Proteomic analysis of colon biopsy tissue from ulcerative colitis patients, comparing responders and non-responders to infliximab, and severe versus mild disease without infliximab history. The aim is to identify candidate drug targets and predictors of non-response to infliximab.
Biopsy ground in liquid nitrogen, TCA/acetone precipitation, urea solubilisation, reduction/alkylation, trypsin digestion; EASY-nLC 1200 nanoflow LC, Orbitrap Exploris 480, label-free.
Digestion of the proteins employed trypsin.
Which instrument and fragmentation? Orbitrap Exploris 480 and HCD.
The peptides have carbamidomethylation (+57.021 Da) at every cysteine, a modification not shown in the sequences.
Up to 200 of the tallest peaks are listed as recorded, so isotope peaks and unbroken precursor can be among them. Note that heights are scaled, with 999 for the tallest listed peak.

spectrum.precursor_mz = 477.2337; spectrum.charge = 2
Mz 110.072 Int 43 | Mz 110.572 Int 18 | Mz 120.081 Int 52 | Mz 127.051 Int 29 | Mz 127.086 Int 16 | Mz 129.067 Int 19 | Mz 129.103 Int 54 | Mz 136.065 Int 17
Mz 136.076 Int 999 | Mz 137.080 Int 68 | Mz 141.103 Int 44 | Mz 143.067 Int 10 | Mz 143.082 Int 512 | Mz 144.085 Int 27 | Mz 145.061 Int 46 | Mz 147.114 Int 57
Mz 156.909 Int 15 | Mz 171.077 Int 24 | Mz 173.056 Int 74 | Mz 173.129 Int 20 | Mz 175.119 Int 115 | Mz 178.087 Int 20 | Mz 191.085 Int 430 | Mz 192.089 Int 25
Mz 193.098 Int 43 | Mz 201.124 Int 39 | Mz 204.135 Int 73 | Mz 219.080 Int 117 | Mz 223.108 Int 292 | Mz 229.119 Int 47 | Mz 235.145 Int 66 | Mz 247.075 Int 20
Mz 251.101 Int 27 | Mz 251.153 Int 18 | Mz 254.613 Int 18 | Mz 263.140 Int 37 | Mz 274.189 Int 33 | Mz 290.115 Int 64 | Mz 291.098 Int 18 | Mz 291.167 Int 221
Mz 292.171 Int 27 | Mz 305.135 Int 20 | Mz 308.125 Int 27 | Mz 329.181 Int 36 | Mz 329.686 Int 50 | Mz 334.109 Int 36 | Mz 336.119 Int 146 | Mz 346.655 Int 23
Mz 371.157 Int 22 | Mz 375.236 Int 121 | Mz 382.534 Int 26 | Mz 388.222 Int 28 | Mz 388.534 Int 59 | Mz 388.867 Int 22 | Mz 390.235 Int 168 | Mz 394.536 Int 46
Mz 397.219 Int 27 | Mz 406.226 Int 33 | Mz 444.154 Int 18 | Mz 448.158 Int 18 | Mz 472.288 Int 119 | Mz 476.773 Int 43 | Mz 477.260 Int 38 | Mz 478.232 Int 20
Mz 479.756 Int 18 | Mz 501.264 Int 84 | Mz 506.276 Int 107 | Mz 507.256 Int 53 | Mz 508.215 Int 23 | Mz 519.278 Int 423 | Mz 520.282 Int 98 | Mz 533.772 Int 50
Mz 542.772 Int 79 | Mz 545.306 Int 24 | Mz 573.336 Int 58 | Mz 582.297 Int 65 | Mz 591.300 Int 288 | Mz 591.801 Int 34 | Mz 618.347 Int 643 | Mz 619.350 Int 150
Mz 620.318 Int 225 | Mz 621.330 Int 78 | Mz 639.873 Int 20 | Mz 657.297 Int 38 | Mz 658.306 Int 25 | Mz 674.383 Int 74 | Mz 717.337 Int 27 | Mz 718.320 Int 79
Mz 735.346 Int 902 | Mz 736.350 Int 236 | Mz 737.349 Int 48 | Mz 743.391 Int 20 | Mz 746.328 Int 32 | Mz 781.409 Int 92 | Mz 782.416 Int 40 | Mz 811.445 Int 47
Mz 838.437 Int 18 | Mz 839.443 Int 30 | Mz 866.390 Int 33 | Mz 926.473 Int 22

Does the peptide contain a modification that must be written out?
None.

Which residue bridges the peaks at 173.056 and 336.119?
The spacing of 163.063 matches tyrosine (Y), whose residue mass is 163.063.

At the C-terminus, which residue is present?
K, lysine.

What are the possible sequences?
DGYVEVSGK
Est. probability: 99%

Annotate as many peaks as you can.
ion	m/z
y1 +K	147.114
y2 +G	204.135
y3 +S	291.167
y4 +V	390.235
y5 +E	519.278
y6 +V	618.347
y7 +Y	781.409
y8 +G	838.437
b2 +DG	173.056
b3 +Y	336.119
y1-H2O	129.103
y5-H2O	501.264
a2	145.061
a3	308.125
Y immonium	136.076
Y immonium iso1	137.080
y3 iso1	292.171
y5 iso1	520.282
y6 iso1	619.350
y7 iso1	782.416

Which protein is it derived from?
Heat shock protein beta-8 (HSPB8, Q9UJY1), residues 116 to 124.

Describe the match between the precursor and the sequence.
The computed m/z is 477.2324; the error is therefore +2.8 ppm.

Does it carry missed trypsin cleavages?
The peptide contains none.